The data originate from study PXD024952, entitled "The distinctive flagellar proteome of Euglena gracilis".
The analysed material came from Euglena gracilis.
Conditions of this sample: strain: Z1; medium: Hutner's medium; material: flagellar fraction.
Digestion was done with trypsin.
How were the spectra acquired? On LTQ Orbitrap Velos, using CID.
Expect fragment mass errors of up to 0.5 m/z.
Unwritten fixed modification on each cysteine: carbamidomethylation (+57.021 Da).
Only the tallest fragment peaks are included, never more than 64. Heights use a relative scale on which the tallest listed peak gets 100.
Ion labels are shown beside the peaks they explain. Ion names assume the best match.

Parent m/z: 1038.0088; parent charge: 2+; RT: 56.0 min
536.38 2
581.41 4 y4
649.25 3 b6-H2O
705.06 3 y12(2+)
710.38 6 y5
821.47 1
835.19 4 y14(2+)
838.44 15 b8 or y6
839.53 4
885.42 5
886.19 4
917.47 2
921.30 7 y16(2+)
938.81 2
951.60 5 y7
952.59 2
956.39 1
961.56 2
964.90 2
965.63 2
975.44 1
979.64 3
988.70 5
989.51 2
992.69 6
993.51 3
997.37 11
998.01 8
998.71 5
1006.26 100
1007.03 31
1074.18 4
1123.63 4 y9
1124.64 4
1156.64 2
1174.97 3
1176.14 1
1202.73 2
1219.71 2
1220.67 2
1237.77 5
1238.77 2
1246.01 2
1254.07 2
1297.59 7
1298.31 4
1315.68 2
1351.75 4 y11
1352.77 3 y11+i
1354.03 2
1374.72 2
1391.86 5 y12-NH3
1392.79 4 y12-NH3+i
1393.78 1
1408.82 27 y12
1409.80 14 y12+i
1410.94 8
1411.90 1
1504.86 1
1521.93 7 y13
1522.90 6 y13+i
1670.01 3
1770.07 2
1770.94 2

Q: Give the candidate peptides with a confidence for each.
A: M[+15.9949]SATFIGNNTAIQEMFKR [0.99]

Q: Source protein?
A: Tubulin beta chain (TUBB, P12457), residues 360 to 377 (not unique: other genes encoding it, 1).

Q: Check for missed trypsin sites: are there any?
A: The chain stayed uncut after K17, which makes 1.

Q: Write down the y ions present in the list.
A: y4, y5, y7, y9, y11, y12, y13, y14 and y16.

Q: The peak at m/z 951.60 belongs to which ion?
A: m/z 951.60 is identified as y7, representing the last 7 residues (IQEMFKR), charge 1+.